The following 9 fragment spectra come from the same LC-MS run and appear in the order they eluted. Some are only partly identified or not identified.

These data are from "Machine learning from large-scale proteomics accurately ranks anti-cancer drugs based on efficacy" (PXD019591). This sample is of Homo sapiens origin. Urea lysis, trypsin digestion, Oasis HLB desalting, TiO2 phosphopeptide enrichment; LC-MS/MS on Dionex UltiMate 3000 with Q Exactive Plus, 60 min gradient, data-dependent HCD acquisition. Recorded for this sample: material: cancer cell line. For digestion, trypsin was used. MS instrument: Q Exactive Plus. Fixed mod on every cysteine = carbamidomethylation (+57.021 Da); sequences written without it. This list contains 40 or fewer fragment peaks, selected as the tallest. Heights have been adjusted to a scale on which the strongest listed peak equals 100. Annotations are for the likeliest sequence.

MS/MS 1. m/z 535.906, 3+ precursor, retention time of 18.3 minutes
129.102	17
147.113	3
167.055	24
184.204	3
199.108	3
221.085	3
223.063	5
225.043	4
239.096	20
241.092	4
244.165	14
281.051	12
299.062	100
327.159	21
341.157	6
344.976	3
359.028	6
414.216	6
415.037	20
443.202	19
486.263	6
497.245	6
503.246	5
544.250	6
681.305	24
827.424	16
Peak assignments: 147.11 (y1); 244.17 (y2); 443.20 (b4); 544.25 (b5); 681.31 (b6); 341.16 (b6^2+); 129.10 (y1-H2O); 827.42 (y9-H3PO4); 414.22 (y9-H3PO4^2+); 503.25 (parent-H3PO4^3+)
Plausible peptides:
#1 GRNDTHPTTGSAS[Phospho]PK - 0.60
#2 GRNDTHPTTGS[Phospho]ASPK - 0.15
#3 GRNDTHPT[Phospho]TGSASPK - 0.10
#4 GRNDTHPTT[Phospho]GSASPK - 0.05
Localization is not certain.
Species: Homo sapiens | Precursor neutral mass: 1604.696 Da

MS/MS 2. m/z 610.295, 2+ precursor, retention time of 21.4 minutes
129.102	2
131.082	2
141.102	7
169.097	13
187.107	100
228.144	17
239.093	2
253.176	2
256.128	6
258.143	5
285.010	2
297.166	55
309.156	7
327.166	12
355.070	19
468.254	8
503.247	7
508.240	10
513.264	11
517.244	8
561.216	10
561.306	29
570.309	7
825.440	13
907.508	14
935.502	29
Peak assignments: 187.11 (y2); 258.14 (y3); 513.26 (y6); 825.44 (y9); 228.14 (b2); 517.24 (b10^2+); 169.10 (y2-H2O); 327.17 (y4-H2O); 297.17 (b3-H3PO4); 561.22 (b5-H2O); 935.50 (b10-H3PO4); 468.25 (b10-H3PO4^2+); 508.24 (b10-H2O^2+); 561.31 (parent-H3PO4^2+); 256.13 (int. PAS)
Plausible peptides:
#1 RAS[Phospho]PSKPASAPA - 0.90
PTMs: phosphorylation on S3 | Formula: C48H83N16O19P | Matched intensity: 82% | Bonds covered: 5 of 11 | Species: Homo sapiens | Precursor neutral mass: 1218.575 Da | Order taken from the database: R1-A2, P4-K6, P7-S9, P11-A12

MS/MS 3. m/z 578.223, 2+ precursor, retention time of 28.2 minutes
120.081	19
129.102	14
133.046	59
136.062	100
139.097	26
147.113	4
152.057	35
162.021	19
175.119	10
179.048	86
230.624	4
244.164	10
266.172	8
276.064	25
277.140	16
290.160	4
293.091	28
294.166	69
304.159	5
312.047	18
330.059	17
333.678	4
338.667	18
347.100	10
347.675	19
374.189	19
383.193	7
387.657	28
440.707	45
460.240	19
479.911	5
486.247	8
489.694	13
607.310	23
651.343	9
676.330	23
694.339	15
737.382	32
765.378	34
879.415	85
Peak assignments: 179.05 (y1); 293.09 (y2); 294.17 (b2); 276.06 (y2-NH3); 347.10 (y3-NH3); 277.14 (b2-NH3); 374.19 (b3-NH3); 460.24 (b4-H3PO4); 230.62 (b4-H3PO4^2+); 607.31 (b5-H3PO4); 304.16 (b5-H3PO4^2+); 694.34 (b6-H3PO4); 347.68 (b6-H3PO4^2+); 387.66 (b6-H2O^2+); 765.38 (b7-H3PO4); 383.19 (b7-H3PO4^2+); 879.42 (b8-H3PO4); 266.17 (a2); 120.08 (imm F)
Plausible peptides:
#1 RHPS[Phospho]FSANC - 0.98
PTMs: phosphorylation on S4 | Formula: C44H67N16O17PS | Matched intensity: 52% | Bonds covered: 3 of 8 | Species: Homo sapiens | Precursor neutral mass: 1154.431 Da | Order taken from the database: R1-H2, P3-A7

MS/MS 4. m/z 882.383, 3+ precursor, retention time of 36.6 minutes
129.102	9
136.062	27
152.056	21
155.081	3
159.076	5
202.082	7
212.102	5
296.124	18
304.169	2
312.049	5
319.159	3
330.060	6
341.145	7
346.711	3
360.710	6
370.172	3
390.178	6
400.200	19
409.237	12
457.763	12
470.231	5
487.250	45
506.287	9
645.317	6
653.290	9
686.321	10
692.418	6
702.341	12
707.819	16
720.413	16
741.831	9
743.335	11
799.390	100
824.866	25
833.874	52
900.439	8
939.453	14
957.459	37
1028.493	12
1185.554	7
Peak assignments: 319.16 (y3); 487.25 (y5); 645.32 (y7); 702.34 (y8); 799.39 (y9); 400.20 (y9^2+); 900.44 (y10); 957.46 (y11); 1028.49 (y12); 202.08 (b2); 129.10 (y1-H2O); 939.45 (y11-H2O); 155.08 (int. PG); 159.08 (int. SA); 212.10 (int. PGG); 341.15 (int. PAGD)
Plausible peptides:
#1 SNTFS[Phospho]PSKAEGDSAGTAGTPGGTPAGDK - 0.60
#2 SNTFSPSKAEGDS[Phospho]AGTAGTPGGTPAGDK - 0.10
#3 SNT[Phospho]FSPSKAEGDSAGTAGTPGGTPAGDK - 0.10
Localization is not certain.
Precursor neutral mass: 2644.127 Da

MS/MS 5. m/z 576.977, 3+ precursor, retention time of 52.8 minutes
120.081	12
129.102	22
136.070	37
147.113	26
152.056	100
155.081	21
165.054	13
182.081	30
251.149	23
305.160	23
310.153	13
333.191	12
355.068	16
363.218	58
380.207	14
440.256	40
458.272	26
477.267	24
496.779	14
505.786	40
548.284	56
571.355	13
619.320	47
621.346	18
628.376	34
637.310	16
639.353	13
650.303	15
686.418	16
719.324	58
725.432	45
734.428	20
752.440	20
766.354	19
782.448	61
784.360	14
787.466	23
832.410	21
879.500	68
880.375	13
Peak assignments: 458.27 (y4); 571.36 (y5); 628.38 (y6); 725.43 (y7); 363.22 (y7^2+); 782.45 (y8); 879.50 (y9); 440.26 (y9^2+); 650.30 (b5); 639.35 (b6-H3PO4); 719.32 (b6-H2O); 752.44 (b7-H3PO4); 832.41 (b7-H2O); 155.08 (int. PG)
Plausible peptides:
#1 RLS[Phospho]NVSLPGPGLSVPR - 0.99
PTMs: phosphorylation on S3 | Formula: C72H126N23O24P | Matched intensity: 43% | Bonds covered: 7 of 15 | Species: Homo sapiens | Precursor neutral mass: 1727.909 Da | Order taken from the database: R1-V5, S6-L7, S13-R16

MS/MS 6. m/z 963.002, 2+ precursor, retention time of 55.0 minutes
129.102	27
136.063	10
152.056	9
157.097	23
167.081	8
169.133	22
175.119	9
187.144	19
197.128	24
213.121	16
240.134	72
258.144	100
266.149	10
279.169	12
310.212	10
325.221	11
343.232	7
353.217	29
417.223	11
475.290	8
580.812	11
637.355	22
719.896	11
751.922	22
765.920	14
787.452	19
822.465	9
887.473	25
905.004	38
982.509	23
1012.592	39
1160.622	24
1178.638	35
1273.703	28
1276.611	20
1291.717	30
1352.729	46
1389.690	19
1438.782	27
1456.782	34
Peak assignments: 279.17 (y2); 475.29 (y4); 157.10 (b2); 258.14 (b3); 1012.59 (b9); 1456.78 (y13-H3PO4); 240.13 (b3-H2O); 353.22 (b4-H2O); 1352.73 (b13-H3PO4); 129.10 (a2); 169.13 (int. PV-CO); 197.13 (int. PV); 310.21 (int. PVI); 417.22 (int. PYR)
Plausible peptides:
#1 GVTIPYRPKPSSS[Phospho]PVIF - 0.60
#2 GVTIPYRPKPSS[Phospho]SPVIF - 0.20
#3 GVTIPYRPKPS[Phospho]SSPVIF - 0.10
Localization is not certain.
Species: Homo sapiens | Precursor neutral mass: 1923.989 Da

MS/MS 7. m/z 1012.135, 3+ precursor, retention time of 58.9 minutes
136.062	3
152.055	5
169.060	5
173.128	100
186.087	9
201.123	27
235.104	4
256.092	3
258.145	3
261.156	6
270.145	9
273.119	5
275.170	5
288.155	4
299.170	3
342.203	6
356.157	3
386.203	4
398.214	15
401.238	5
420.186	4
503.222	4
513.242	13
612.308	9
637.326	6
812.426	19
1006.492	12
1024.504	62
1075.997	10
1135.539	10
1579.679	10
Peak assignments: 261.16 (y2); 398.21 (y3); 513.24 (y4); 612.31 (y5); 812.43 (y7); 1024.50 (y9); 201.12 (b2); 258.15 (b3); 386.20 (b4); 1006.49 (y9-H2O); 1135.54 (y10-NH3); 1076.00 (y19-H3PO4^2+); 173.13 (a2); 186.09 (int. GQ); 270.15 (int. STV-H2O); 273.12 (int. GQS); 288.16 (int. STV); 299.17 (int. IGQ); 342.20 (int. IID); 401.24 (int. STVI)
Plausible peptides:
#1 SIGQSTVIIDLTEDS[Phospho]NEQPDSLVDHNK - 0.65
#2 SIGQSTVIIDLT[Phospho]EDSNEQPDSLVDHNK - 0.15
#3 SIGQS[Phospho]TVIIDLTEDSNEQPDSLVDHNK - 0.05
Localization is not certain.
Species: Homo sapiens | Precursor neutral mass: 3033.383 Da

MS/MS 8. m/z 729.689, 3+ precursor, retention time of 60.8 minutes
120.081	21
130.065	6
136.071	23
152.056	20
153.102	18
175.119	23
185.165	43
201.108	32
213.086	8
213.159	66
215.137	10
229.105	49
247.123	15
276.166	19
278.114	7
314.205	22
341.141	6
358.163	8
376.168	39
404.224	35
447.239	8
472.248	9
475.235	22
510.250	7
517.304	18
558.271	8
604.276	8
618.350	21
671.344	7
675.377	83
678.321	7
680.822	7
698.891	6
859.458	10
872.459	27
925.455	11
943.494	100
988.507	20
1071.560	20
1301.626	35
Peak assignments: 175.12 (y1); 276.17 (y2); 404.22 (y3); 517.30 (y4); 618.35 (y5); 675.38 (y6); 213.16 (b2); 314.21 (b3); 872.46 (y8-H3PO4); 943.49 (y9-H3PO4); 472.25 (y9-H3PO4^2+); 1071.56 (y10-H3PO4); 185.17 (a2); 215.14 (int. LT); 376.17 (int. PMF); 475.24 (int. PMFV); 604.28 (int. PMFVE); 120.08 (imm F)
Plausible peptides:
#1 VLTPMFVETQAS[Phospho]QGTLQTR - 0.99
PTMs: phosphorylation on S12 | Formula: C91H152N25O33PS | Matched intensity: 65% | Bonds covered: 8 of 18 | Species: Homo sapiens | Precursor neutral mass: 2186.045 Da | Order taken from the database: V1-L2, P4-Q13

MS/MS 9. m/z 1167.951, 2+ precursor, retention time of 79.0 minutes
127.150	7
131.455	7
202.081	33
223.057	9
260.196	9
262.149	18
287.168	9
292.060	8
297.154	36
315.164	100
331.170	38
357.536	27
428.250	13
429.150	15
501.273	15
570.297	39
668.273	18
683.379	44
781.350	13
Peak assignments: 262.15 (y2); 429.15 (y3); 202.08 (b2); 315.16 (b3); 428.25 (b4); 331.17 (y3-H3PO4); 501.27 (y5-H3PO4); 668.27 (y6-H3PO4); 781.35 (y7-H3PO4); 297.15 (b3-H2O); 287.17 (a3)
Plausible peptides:
#1 NSLLAGGDDDTMS[Phospho]VIS[Phospho]GIS[Phospho]SR - 0.40
#2 NSLLAGGDDDT[Phospho]MSVIS[Phospho]GIS[Phospho]SR - 0.25
#3 NSLLAGGDDDTMS[Phospho]VIS[Phospho]GISS[Phospho]R - 0.15
#4 NSLLAGGDDDT[Phospho]MSVIS[Phospho]GISS[Phospho]R - 0.05
Localization is not certain.
Species: Homo sapiens | Precursor neutral mass: 2333.887 Da